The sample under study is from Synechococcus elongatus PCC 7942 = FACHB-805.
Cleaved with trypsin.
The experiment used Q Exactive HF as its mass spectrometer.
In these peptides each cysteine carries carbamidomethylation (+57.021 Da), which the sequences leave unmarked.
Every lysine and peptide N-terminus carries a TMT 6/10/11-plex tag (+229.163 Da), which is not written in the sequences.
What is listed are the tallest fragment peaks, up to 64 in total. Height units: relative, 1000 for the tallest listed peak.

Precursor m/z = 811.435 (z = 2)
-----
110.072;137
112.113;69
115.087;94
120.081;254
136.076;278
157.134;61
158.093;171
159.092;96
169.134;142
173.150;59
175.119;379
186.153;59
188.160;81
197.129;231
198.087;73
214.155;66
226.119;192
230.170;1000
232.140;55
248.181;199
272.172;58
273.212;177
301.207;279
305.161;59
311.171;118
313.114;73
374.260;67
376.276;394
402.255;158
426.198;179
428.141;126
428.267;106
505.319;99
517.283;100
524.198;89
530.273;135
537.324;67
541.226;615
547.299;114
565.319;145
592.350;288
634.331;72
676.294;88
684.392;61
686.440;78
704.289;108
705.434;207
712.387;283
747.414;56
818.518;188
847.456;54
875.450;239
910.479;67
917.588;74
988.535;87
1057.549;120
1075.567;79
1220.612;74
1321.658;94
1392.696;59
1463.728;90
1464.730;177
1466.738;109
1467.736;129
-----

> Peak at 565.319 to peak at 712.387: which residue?
The gap equals 147.068 and corresponds to phenylalanine (F), which has a residue mass of 147.068.

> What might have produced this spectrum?
ATYFYLSPQFR
Est. probability: 0.99
Could also be: none close

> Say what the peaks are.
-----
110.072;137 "n/a"
112.113;69 "n/a"
115.087;94 "n/a"
120.081;254 "immonium F"
136.076;278 "immonium Y"
157.134;61 "n/a"
158.093;171 "y1-NH3"
159.092;96 "n/a"
169.134;142 "n/a"
173.150;59 "n/a"
175.119;379 "y1"
186.153;59 "n/a"
188.160;81 "n/a"
197.129;231 "n/a"
198.087;73 "n/a"
214.155;66 "n/a"
226.119;192 "n/a"
230.170;1000 "whole tag"
232.140;55 "n/a"
248.181;199 "n/a"
272.172;58 "n/a"
273.212;177 "a1"
301.207;279 "b1"
305.161;59 "y2-NH3"
311.171;118 "n/a"
313.114;73 "n/a"
374.260;67 "a2"
376.276;394 "n/a"
402.255;158 "b2"
426.198;179 "n/a"
428.141;126 "n/a"
428.267;106 "n/a"
505.319;99 "n/a"
517.283;100 "n/a"
524.198;89 "n/a"
530.273;135 "y4-NH3"
537.324;67 "a3"
541.226;615 "n/a"
547.299;114 "y4"
565.319;145 "b3"
592.350;288 "n/a"
634.331;72 "y5"
676.294;88 "n/a"
684.392;61 "a4"
686.440;78 "n/a"
704.289;108 "n/a"
705.434;207 "n/a"
712.387;283 "b4"
747.414;56 "y6"
818.518;188 "n/a"
847.456;54 "a5"
875.450;239 "b5"
910.479;67 "y7"
917.588;74 "n/a"
988.535;87 "b6"
1057.549;120 "y8"
1075.567;79 "b7"
1220.612;74 "y9"
1321.658;94 "y10"
1392.696;59 "n/a"
1463.728;90 "n/a"
1464.730;177 "n/a"
1466.738;109 "n/a"
1467.736;129 "n/a"
-----

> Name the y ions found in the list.
y1, y4, y5, y6, y7, y8, y9 and y10.

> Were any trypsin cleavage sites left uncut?
None present.

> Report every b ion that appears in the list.
b1, b2, b3, b4, b5, b6 and b7.

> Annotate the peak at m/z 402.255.
The signal at m/z 402.255 is annotated b2: the first 2 residues (AT), charge 1+.